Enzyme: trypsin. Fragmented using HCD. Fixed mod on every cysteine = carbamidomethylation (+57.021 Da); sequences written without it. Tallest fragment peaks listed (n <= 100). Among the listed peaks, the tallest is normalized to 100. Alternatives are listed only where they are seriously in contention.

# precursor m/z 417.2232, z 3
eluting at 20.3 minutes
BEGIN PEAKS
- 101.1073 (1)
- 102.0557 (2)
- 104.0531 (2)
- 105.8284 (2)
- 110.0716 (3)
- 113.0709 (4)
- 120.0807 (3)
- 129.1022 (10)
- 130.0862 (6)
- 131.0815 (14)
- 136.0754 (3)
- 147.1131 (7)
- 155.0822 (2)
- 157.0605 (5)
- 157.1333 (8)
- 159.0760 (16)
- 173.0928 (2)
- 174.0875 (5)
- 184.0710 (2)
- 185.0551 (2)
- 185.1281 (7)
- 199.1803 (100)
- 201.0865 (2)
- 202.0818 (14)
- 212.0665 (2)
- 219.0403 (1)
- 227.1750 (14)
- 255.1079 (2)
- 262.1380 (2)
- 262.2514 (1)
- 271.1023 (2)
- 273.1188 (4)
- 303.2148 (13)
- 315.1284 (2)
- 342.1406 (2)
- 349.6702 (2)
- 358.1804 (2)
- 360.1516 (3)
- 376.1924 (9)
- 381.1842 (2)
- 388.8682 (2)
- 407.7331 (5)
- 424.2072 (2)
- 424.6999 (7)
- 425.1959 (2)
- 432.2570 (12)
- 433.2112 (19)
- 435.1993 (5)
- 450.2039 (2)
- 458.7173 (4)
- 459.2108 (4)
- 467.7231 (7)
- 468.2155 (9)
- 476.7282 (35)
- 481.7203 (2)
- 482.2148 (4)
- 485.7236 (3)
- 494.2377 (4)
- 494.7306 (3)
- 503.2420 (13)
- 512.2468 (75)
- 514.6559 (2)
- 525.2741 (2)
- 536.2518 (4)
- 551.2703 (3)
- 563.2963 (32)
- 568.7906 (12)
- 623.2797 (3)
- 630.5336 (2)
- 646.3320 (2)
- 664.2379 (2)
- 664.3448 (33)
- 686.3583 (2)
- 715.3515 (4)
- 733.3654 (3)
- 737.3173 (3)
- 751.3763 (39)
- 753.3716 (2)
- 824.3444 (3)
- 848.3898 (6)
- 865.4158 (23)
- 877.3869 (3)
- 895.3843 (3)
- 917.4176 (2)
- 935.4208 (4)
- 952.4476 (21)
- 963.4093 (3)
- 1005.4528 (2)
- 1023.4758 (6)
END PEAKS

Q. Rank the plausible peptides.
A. LIASNSTMERK
P(correct): 99%

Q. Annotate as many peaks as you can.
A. K immonium (101.11) | E immonium (102.06) | M immonium (104.05) | y1-H2O (129.10) | y1-NH3 (130.09) | int AS-CO (131.08) | y1 (147.11) | int IA-CO (157.13) | int AS (159.08) | int SN-CO (174.09) | int SN-H2O (184.07) | int IA (185.13) | a2 (199.18) | int SN (202.08) | b2 (227.18) | int ASN-H2O (255.11) | int ASN (273.12) | y2 (303.21) | int ASNS (360.15) | y6^2 (376.19) | y7-H2O^2 (424.21) | y7-NH3^2 (424.70) | y3 (432.26) | y7^2 (433.21) | y8-H2O^2 (467.72) | y8-NH3^2 (468.22) | y8^2 (476.73) | y9-H2O^2 (503.24) | y9^2 (512.25) | y4 (563.30) | y10^2 (568.79) | y5-H2O (646.33) | y5 (664.34) | y6-H2O (733.37) | y6 (751.38) | y7-NH3 (848.39) | y7 (865.42) | y8-NH3 (935.42) | y8 (952.45) | y9 (1023.48)

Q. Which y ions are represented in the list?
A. y1, y2, y3, y4, y5, y6, y7, y8, y9 and y10.

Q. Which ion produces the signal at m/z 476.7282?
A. You are looking at y8^2 at m/z 476.7282, which corresponds to the last 8 residues (SNSTMERK), charge 2+.

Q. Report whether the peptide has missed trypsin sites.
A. Missed cleavages: 1; C-terminal to R10.